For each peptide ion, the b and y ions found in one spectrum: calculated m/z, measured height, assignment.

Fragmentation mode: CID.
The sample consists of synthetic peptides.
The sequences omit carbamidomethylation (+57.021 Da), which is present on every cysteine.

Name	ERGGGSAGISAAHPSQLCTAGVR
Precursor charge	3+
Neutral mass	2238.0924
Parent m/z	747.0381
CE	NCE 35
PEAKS
229.111 0.01 b5++
252.150 0.01 y5++
274.187 0.01 y2+
286.151 0.01 b2+
308.146 0.01 b7++
331.209 0.02 y3+
332.166 0.01 y6++
343.172 0.01 b3+
388.708 0.01 y7++
393.199 0.01 b9++
400.194 0.01 b4+
402.246 0.02 y4+
436.715 0.02 b10++
457.215 0.02 b5+
472.233 0.03 b11++
496.253 0.02 y9++
503.294 0.06 y5+
507.752 0.04 b12++
544.779 0.25 y10++
576.281 0.38 b13++
613.309 0.12 y11++
615.284 0.05 b7+
624.808 0.05 b14++
648.828 0.03 y12++
663.324 0.11 y6+
668.324 0.04 b15++
672.306 0.15 b8+
684.346 0.06 y13++
727.862 0.11 y14++
732.353 0.06 b16++
776.408 0.09 y7+
784.404 0.02 y15++
785.390 0.04 b9+
788.895 0.08 b17++
812.915 0.05 y16++
848.433 0.02 y17++
868.910 0.02 b18++
872.422 0.04 b10+
891.949 0.02 y18++
904.467 0.07 y8+
919.434 0.02 b19++
920.460 0.02 y19++
943.459 0.10 b11+
948.971 0.02 y20++
954.953 0.03 b20++
977.482 0.04 y21++
983.463 0.07 b21++
991.499 0.13 y9+
1014.496 0.62 b12+
1032.998 0.04 b22++
1055.532 0.02 y22++
1088.552 1.00 y10+
1151.555 0.19 b13+
1225.611 0.09 y11+
1296.648 0.03 y12+
1367.685 0.01 y13+
1454.717 0.01 y14+
1839.913 0.01 y19+

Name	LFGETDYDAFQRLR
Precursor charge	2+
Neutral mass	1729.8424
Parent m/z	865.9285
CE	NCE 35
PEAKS
261.160 0.01 b2+
288.203 0.08 y2+
318.181 0.03 b3+
444.304 0.03 y3+
447.224 0.05 b4+
453.251 0.03 y7++
534.783 0.63 y8++
548.271 0.03 b5+
572.363 0.05 y4+
592.296 0.08 y9++
642.820 0.23 y10++
663.298 0.33 b6+
707.341 0.05 y11++
719.431 0.15 y5+
722.331 0.02 b12++
735.852 0.27 y12++
778.873 0.05 b13++
790.468 1.00 y6+
809.386 0.17 y13++
826.362 0.10 b7+
905.495 0.05 y7+
941.389 0.27 b8+
1068.558 0.25 y8+
1159.494 0.04 b10+
1183.585 0.04 y9+
1284.633 0.03 y10+
1287.553 0.01 b11+
1413.676 0.01 y11+
1443.654 0.07 b12+
1470.697 0.01 y12+
1556.738 0.24 b13+

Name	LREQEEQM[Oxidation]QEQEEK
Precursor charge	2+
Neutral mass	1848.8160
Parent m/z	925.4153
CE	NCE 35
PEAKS
270.192 0.04 b2+
276.155 0.13 y2+
399.235 0.04 b3+
405.198 0.21 y3+
469.200 0.05 y7++
527.294 0.07 b4+
533.229 0.49 y8++
533.257 0.49 y4+
656.336 0.58 b5+
662.272 0.18 y10++
662.299 0.18 y5+
723.320 0.24 b11++
785.379 0.90 b6+
787.841 0.26 b12++
790.358 0.09 y6+
852.362 0.31 b13++
868.873 0.17 y13++
913.437 0.49 b7+
937.393 0.11 y7+
1060.473 0.56 b8+
1065.452 0.47 y8+
1188.531 0.30 b9+
1194.494 0.22 y9+
1317.574 1.00 b10+
1323.537 0.08 y10+
1445.633 0.37 b11+
1451.595 0.13 y11+
1574.675 0.77 b12+
1580.638 0.11 y12+
1703.718 0.05 b13+

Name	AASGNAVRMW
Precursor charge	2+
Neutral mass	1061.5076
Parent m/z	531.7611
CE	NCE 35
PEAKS
205.097 0.40 y1+
230.114 0.06 b3+
287.135 0.03 b4+
336.138 0.45 y2+
364.196 0.08 b8++
388.697 0.04 y6++
401.178 0.11 b5+
417.208 0.03 y7++
429.716 0.11 b9++
460.724 1.00 y8++
472.215 0.23 b6+
492.239 0.97 y3+
496.243 0.11 y9++
571.283 0.21 b7+
591.307 0.97 y4+
662.344 0.36 y5+
727.385 0.58 b8+
776.387 0.19 y6+
833.409 0.21 y7+
858.425 0.84 b9+
920.441 0.29 y8+
991.478 0.01 y9+